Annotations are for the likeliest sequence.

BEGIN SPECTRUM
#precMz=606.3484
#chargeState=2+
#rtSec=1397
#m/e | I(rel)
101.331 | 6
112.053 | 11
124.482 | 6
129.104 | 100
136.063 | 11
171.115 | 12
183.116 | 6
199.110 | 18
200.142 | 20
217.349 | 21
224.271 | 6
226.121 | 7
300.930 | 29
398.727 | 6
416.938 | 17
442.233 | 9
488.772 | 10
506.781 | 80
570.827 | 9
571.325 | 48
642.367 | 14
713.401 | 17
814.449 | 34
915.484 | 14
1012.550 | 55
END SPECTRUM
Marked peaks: y7+ 571.325, y8+ +A 642.367, y9+ +A 713.401, y10+ +T 814.449, y12+ +PT 1012.550, y12++ 506.781, y13++ +K 570.827, b2+ +AK 200.142, y1-H2O+ 129.104, y10-H2O++ 398.727, b2-NH3+ 183.116, internal-PT-CO 171.115, internal-PT 199.110, internal-PTTAA 442.233
Candidate: AKPTTAAPAAGAGK, probability 99%
Modified residues: none
Bond coverage: 6 of 13
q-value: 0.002
Organism: Leuconostoc gasicomitatum
Order taken from the database: P3-T4, P8-K14

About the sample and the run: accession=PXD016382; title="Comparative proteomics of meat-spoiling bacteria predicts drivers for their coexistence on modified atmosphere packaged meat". Recorded for this sample: material: bacterial cells; medium: meat simulation medium; time: exponential growth phase. Peptides were generated by digestion with trypsin. MS2 spectra: HCD, acquired on Q Exactive HF-X.